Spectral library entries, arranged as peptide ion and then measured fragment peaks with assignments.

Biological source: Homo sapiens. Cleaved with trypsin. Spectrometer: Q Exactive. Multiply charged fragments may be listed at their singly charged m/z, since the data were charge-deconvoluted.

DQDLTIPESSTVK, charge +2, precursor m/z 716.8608
101.071 3 immonium Q
102.055 4 immonium E
104.053 26
105.224 2
107.584 2
110.071 12
111.055 3
114.473 3
128.173 2
129.102 5 y1-18
130.086 5 y1-17
133.060 19
136.075 5
147.112 10 y1
169.133 3
175.118 6
201.122 4 internal-TV
206.175 3
226.081 3 b2-18
227.066 11 b2-17
229.117 3 internal-DL
240.097 4
243.133 4
244.092 35 b2
276.156 3
287.134 3
311.133 3
312.154 12
314.136 3 internal-PES
332.143 3
338.178 3
342.094 13 b3-17
359.118 49 b3
409.178 3
423.183 3
434.261 6 y4
440.216 3
459.222 3
472.205 4 b4
482.232 4
484.198 7
521.291 6 y5
529.340 3
546.264 7
555.241 13 b5-18
559.344 4
565.262 3
583.272 4
612.247 4
652.761 3
659.347 4 y12(2+)
674.376 4
699.390 4
741.496 3
747.384 100 y7
758.430 6
769.358 7
860.465 19 y8
864.394 3
873.441 6
961.521 25 y9
986.520 4
1173.576 5
1189.626 13 y11
Match probability: 99%